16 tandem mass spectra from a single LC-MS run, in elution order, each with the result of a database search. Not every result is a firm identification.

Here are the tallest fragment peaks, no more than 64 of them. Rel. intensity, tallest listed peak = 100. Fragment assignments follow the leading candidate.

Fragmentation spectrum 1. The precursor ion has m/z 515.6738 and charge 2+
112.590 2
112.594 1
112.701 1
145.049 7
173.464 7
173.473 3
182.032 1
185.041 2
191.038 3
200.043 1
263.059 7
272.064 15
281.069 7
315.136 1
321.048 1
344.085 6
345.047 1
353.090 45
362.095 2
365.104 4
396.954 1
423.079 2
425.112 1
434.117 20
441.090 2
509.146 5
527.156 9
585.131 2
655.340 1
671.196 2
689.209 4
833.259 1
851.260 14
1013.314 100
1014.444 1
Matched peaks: none
Possible peptides: unassigned
Precursor neutral mass: 1029.333 Da

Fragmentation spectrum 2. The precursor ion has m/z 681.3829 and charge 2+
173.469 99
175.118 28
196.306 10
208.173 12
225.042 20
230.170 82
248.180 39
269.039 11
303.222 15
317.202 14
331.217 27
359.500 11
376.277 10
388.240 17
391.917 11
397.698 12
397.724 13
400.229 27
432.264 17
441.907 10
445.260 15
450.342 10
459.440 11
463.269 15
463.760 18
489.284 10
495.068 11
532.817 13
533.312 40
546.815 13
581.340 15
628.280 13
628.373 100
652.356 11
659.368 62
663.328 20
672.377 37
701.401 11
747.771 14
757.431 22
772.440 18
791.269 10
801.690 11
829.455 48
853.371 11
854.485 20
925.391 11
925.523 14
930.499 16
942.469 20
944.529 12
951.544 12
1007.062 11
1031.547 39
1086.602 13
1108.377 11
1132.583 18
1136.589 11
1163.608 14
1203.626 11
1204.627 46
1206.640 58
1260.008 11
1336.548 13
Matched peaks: 175.118 y1+; 230.170 intact tag; 303.222 a1+; 331.217 b1+; 400.229 y4-H2O+; 432.264 b2+; 489.284 y5+; 533.312 b3+; 672.377 precursor-H2O++; 701.401 b5+; 772.440 b6+; 829.455 y9+; 930.499 y10+; 944.529 b8+; 1031.547 y11+; 1086.602 b10+
Possible peptides:
- [+229.1629]-TTTPAATAAATR | very high, 98%
Mods: a TMT 6/10/11-plex tag on the N-terminus
Elemental formula: C54[13C]4H101N16[15N]O20
Precursor error: -0.1 ppm
Explained intensity: 31%
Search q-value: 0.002
Precursor neutral mass: 1360.751 Da

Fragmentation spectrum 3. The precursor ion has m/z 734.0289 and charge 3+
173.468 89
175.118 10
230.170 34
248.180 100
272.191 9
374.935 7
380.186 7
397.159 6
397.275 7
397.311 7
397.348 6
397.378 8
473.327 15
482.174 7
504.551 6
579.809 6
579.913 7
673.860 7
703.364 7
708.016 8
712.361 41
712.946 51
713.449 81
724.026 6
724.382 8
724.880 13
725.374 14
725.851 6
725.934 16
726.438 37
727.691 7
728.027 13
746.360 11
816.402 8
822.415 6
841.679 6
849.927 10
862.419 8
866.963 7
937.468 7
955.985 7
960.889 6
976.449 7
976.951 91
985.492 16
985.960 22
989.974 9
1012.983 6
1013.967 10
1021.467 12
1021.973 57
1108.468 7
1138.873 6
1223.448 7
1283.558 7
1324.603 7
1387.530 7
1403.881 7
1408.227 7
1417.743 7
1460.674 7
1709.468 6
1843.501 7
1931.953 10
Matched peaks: none
Possible peptides: no peptide assigned
Precursor neutral mass: 2199.065 Da

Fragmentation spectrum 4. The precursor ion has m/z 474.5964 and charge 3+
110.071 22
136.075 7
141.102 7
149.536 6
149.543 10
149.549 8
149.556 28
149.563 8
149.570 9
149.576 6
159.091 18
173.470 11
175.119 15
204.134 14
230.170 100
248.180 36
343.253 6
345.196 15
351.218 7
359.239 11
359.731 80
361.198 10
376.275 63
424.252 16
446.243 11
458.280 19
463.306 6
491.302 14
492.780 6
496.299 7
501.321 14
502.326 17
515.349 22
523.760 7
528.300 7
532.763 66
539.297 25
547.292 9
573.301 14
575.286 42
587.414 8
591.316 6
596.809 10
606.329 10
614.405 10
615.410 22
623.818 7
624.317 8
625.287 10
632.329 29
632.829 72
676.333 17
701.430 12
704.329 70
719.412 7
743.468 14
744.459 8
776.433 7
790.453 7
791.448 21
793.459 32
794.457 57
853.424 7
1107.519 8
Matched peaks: 159.091 imm. W; 230.170 intact tag; 345.196 b1+; 351.218 y3-NH3++; 359.731 y3++; 376.275 y1+; 424.252 y4++; 446.243 b2+; 515.349 y2-NH3+; 523.760 b6++; 539.297 y6++; 547.292 a3+; 575.286 b3+; 676.333 a4+; 701.430 y3-NH3+; 704.329 b4+
Possible peptides:
- [+229.1629]-DTEEWRK[+229.1629] | moderate, 75%
- none of these | very low, 25%
Precursor neutral mass: 1420.767 Da

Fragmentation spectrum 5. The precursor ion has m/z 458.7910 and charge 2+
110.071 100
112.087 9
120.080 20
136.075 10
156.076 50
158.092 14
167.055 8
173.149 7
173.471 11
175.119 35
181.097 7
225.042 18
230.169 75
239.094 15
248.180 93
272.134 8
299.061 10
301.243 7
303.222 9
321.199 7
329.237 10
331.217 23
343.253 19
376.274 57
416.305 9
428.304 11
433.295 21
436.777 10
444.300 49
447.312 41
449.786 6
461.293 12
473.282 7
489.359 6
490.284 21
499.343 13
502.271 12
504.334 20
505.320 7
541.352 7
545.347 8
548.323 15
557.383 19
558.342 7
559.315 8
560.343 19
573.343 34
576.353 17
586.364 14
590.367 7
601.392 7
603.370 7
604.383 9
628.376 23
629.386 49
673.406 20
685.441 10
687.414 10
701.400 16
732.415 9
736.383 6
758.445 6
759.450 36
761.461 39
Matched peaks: 112.087 imm. R-NH3; 158.092 y1-NH3+; 175.119 y1+; 230.169 intact tag; 272.134 y3-NH3+; 303.222 a1+; 331.217 b1+; 416.305 a2+; 444.300 b2+; 449.786 precursor-H2O++; 473.282 y5+; 557.383 b3+; 586.364 y6+; 685.441 b5+
Possible peptides:
- [+229.1629]-TLIAGGR | moderate, 70%
- none of these | very low, 30%
Precursor neutral mass: 915.567 Da

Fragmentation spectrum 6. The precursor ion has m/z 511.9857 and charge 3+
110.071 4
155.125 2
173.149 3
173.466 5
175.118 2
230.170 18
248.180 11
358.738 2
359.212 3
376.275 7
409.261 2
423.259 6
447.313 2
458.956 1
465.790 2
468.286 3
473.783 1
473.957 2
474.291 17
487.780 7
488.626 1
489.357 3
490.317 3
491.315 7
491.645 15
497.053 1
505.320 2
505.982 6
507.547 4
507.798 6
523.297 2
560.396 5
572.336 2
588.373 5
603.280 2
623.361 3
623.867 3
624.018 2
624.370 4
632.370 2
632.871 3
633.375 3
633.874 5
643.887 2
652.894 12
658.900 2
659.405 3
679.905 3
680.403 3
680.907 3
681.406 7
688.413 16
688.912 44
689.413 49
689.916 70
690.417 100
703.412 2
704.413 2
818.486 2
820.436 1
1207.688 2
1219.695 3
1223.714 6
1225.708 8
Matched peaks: 230.170 intact tag; 358.738 b2++; 359.212 b1+; 423.259 b3++; 487.780 b4++; 489.357 y2+; 505.982 precursor-H2O+++; 523.297 b5++; 560.396 y3+; 588.373 y6++; 818.486 y5+
Possible peptides:
- [+229.1629]-EK[+229.1629]EEAK[+229.1629]L | low, 55%
- none of these | low, 45%
Precursor neutral mass: 1532.935 Da

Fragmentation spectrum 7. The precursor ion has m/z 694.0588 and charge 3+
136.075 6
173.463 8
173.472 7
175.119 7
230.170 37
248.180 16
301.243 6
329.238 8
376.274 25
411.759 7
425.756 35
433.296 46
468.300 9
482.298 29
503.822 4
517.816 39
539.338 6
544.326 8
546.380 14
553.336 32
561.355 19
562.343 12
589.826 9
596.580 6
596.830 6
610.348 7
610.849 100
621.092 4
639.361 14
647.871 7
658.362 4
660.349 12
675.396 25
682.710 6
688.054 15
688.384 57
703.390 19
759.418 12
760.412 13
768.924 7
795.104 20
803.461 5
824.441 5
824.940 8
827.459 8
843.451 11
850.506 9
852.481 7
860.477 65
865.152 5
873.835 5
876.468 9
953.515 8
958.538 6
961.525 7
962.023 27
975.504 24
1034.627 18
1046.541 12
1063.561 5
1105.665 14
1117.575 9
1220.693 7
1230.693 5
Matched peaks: none
Possible peptides: unassigned
Precursor neutral mass: 2079.155 Da

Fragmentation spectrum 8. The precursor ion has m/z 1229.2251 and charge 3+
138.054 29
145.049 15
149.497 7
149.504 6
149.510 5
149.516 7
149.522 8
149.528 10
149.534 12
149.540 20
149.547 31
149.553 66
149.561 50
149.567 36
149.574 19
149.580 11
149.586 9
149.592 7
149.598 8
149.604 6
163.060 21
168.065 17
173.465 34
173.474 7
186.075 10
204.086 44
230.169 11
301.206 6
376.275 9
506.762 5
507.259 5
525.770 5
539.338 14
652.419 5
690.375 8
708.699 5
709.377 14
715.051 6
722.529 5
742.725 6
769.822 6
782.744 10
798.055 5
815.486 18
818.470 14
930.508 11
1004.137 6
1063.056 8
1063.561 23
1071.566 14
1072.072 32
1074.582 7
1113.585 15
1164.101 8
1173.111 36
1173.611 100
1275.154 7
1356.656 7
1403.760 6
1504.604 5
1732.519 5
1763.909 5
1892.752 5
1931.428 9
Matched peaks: none
Possible peptides: unknown
Precursor neutral mass: 3684.653 Da

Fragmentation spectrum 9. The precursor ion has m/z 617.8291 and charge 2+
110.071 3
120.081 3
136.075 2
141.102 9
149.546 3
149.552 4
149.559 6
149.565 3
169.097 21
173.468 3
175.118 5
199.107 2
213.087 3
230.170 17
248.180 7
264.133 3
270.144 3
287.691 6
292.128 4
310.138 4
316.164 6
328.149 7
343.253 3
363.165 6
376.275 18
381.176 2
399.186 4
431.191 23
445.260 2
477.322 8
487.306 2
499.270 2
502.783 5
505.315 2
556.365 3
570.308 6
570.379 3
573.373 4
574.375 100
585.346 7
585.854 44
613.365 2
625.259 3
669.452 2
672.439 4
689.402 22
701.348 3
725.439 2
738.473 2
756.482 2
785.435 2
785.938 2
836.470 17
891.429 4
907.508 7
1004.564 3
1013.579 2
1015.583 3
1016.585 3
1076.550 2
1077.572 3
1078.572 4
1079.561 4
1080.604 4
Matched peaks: 120.081 imm. F; 141.102 PA-CO internal; 169.097 PA internal; 199.107 TP internal; 213.087 b2-H2O+; 230.170 intact tag; 270.144 TPA internal; 310.138 b3-H2O+; 316.164 PAF internal; 328.149 b3+; 376.275 y1+; 381.176 b4-H2O+; 399.186 b4+; 431.191 PAFD internal; 477.322 y2+; 502.783 y7++; 556.365 y3-H2O+; 574.375 y3+; 689.402 y4+; 836.470 y5+; 907.508 y6+; 1004.564 y7+
Possible peptides:
- [+42.0106]-STPAFDPTK[+229.1629] | very high, 99%
Mods: acetylation on the N-terminus and a TMT 6/10/11-plex tag on K9
Elemental formula: C53[13C]4H88N11[15N]O18
Precursor error: -0.6 ppm
Explained intensity: 61%
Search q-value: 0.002
Precursor neutral mass: 1233.644 Da

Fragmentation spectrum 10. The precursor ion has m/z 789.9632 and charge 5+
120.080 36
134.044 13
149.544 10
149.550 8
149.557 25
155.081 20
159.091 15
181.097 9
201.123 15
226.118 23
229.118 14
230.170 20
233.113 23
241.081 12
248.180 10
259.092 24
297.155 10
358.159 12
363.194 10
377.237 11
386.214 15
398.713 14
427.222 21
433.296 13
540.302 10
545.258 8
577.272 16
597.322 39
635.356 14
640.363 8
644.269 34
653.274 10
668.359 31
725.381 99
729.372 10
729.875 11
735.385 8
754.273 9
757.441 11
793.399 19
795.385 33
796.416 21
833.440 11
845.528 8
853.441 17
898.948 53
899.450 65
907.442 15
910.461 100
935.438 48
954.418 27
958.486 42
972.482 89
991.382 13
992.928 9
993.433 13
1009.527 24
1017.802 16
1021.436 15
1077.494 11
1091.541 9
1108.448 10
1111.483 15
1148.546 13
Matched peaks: none
Possible peptides: none found
Precursor neutral mass: 3944.780 Da

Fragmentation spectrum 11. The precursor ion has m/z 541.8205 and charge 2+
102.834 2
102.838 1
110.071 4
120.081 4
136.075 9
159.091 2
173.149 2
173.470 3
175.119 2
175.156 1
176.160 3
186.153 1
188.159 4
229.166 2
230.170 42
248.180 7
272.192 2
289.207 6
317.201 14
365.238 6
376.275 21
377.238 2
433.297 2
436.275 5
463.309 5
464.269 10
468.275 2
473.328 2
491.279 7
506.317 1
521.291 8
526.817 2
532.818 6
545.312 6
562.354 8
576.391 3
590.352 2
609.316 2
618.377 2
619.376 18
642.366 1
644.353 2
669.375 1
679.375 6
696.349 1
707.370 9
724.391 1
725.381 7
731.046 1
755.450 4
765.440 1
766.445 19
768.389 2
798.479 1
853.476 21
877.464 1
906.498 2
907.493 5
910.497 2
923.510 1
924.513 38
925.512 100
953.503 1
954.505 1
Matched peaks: none
Possible peptides: not identified
Precursor neutral mass: 1081.626 Da

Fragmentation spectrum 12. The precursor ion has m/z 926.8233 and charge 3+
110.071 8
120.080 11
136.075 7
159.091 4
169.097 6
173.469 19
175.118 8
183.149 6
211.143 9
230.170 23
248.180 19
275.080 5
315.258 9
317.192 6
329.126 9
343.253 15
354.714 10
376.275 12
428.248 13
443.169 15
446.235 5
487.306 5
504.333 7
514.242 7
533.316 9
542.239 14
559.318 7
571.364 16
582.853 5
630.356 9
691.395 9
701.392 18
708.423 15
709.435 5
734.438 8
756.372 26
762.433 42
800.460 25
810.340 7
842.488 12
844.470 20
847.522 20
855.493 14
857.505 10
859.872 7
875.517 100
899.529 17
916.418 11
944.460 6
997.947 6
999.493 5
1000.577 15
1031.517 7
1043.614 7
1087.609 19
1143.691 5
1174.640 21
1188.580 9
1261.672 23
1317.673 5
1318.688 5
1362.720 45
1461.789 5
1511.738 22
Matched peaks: none
Possible peptides: no peptide assigned
Precursor neutral mass: 2777.448 Da

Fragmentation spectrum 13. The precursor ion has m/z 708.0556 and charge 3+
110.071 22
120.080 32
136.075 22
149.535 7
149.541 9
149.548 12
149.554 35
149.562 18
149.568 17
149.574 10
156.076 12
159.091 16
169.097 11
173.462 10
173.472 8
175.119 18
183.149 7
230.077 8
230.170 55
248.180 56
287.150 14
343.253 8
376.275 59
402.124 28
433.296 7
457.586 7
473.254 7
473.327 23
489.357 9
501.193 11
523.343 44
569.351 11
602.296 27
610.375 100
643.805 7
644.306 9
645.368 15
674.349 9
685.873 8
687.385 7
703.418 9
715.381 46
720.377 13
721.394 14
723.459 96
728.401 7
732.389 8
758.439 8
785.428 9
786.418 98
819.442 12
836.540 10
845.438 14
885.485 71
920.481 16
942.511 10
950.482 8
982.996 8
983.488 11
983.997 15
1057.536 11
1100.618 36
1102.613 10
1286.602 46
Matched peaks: 120.080 imm. F; 230.077 DN internal; 230.170 intact tag; 376.275 y1+; 402.124 GDND internal; 473.254 b2+; 523.343 y2+; 602.296 b3+; 610.375 y3+; 687.385 a4+; 715.381 b4+; 723.459 y4+; 786.418 b5+; 836.540 y5+; 885.485 b6+; 942.511 b7+; 1057.536 b8+; 1286.602 b10+
Possible peptides:
- [+229.1629]-QDEIAVGDNDILSFK[+229.1629] | high, 90%
Mods: a TMT 6/10/11-plex tag on the N-terminus and a TMT 6/10/11-plex tag on K15
Elemental formula: C88[13C]8H154N20[15N]2O31
Precursor error: +4.2 ppm
Explained intensity: 55%
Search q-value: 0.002
Precursor neutral mass: 2121.145 Da

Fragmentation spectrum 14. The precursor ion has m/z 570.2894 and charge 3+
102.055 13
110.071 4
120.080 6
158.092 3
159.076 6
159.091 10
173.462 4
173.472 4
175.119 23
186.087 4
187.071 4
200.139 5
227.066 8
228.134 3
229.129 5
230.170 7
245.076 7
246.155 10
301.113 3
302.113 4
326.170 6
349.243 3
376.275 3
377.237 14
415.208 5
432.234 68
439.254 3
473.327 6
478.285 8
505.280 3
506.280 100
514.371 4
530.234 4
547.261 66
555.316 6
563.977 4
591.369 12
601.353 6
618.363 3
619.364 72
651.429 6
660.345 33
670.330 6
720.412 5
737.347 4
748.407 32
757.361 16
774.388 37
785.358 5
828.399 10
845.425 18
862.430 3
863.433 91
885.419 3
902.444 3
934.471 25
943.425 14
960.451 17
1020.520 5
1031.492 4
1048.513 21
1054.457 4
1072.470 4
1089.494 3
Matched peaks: none
Possible peptides: none found
Precursor neutral mass: 1707.846 Da

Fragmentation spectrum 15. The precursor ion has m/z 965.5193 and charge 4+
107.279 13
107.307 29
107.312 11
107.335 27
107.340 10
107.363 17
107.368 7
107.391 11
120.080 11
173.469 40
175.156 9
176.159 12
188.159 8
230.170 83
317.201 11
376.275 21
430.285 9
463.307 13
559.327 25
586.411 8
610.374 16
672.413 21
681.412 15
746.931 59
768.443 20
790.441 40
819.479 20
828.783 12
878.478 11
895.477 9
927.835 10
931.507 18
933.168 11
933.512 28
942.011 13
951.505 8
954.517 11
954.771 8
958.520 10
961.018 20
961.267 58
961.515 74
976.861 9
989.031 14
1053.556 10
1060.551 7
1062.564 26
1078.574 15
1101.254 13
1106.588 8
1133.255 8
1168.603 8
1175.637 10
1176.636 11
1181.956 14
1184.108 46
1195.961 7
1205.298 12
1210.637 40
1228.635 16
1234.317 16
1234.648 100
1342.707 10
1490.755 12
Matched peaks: none
Possible peptides: not identified
Precursor neutral mass: 3858.048 Da

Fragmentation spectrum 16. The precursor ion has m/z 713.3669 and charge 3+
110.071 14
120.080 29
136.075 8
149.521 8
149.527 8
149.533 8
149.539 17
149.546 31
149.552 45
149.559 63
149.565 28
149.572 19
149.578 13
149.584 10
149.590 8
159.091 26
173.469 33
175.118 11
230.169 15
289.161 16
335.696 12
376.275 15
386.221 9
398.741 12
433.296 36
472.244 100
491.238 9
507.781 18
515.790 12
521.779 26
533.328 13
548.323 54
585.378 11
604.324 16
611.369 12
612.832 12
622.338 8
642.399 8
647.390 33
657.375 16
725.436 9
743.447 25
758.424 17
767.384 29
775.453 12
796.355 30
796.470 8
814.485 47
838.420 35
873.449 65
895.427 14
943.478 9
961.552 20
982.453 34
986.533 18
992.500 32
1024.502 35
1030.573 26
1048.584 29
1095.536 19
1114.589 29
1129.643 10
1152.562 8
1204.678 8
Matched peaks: none
Possible peptides: none found
Precursor neutral mass: 2137.079 Da
Some peaks fit a peptide that may have been co-isolated: [+229.1629]-EILGTAFSVGC[+57.0215]QVDGK[+229.1629]/3 at m/z 713.72, with 376.275 y1+; 433.296 y2+; 548.323 y3+; 585.378 b3+; 642.399 b4+; 647.390 y4+; 743.447 b5+; 775.453 y5+; 814.485 b6+; 961.552 b7+; 992.500 y7+; 1048.584 b8+; 1204.678 b10+

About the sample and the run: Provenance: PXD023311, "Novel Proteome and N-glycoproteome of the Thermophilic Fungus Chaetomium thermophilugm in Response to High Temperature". Source organism: Thermochaetoides thermophila. The sample: strain: CGMCC 3.17990; material: mycelium; medium: CCM medium; time: 3 days growth; temperature: 30, 50 and 55 °C mixed in one TMT set; fraction: 9. The peptides come from proteins digested with trypsin. Setup: Q Exactive Plus, HCD.